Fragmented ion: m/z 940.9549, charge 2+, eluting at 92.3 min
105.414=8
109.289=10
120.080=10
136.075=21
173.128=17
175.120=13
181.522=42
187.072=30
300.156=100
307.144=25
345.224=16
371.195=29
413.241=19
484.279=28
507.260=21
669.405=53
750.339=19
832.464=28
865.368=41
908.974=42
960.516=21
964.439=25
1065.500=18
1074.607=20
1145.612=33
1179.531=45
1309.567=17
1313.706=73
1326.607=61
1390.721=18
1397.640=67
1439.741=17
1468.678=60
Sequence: DALLAAFNTVDQDSIC(+57.02)K
Match confidence: 0.99
Mass error: -1.8 ppm; Share of listed intensity explained: 56%; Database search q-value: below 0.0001; Source protein: rRNA metabolism protein, SBDS family protein (TGME49_202470, S8GNT1); Residues: 69-85; Precursor neutral mass: 1879.895 Da; Residues whose order the peaks leave open: D1-A2, Q12-D13, S14-I15, C16-K17
Fragment assignments: 300.156 = b3, 1397.640 = y12, 1326.607 = y11, 1468.678 = y13, 1179.531 = y10, 865.368 = y7, 187.072 = b2, 484.279 = b5, 964.439 = y8, 307.144 = y2, 507.260 = y4, 413.241 = b4, 750.339 = y6, 1065.500 = y9, 1309.567 = y11-NH3, 120.080 = F immonium

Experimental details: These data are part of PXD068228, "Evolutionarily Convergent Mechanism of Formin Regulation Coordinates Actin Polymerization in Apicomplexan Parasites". Sample: Toxoplasma gondii ME49. Conditions of this sample: strain: ME49; extract: in-gel tryptic digest. Cleaved with trypsin. MS/MS acquired on Orbitrap Eclipse.